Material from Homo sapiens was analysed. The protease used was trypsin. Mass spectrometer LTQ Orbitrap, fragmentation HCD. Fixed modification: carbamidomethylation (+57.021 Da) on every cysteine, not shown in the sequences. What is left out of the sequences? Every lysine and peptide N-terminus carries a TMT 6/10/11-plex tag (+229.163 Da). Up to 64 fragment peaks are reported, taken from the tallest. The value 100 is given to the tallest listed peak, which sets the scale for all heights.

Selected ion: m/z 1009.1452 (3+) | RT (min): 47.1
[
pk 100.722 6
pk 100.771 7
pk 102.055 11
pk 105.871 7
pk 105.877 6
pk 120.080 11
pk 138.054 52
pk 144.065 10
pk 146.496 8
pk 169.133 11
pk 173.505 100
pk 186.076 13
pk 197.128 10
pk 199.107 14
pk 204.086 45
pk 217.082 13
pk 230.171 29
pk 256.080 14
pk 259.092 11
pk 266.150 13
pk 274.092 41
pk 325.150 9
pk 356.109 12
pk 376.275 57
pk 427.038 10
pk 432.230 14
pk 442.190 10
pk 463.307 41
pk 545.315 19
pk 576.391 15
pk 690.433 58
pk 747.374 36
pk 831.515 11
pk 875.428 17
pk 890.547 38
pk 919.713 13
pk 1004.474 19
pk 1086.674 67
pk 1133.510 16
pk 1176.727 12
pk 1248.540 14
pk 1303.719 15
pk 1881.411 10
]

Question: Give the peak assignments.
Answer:
376.275 y1 +K
463.307 y2 +S
576.391 y3 +L
690.433 y4 +N
890.547 y6 +SI
1086.674 y8 +PV
1303.719 y10 +GC
432.230 b2 +SD
545.315 b3 +I
747.374 b5 +SD
875.428 b6 +Q
1004.474 b7 +E
1133.510 b8 +E
1248.540 b9 +D
169.133 internal-PV-CO
197.128 internal-PV
217.082 internal-ES
259.092 internal-EE
102.055 imm. E
230.171 tag ion

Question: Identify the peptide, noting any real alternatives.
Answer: SDISDQEEDEESEGCPVSINLSK (confident, 99%)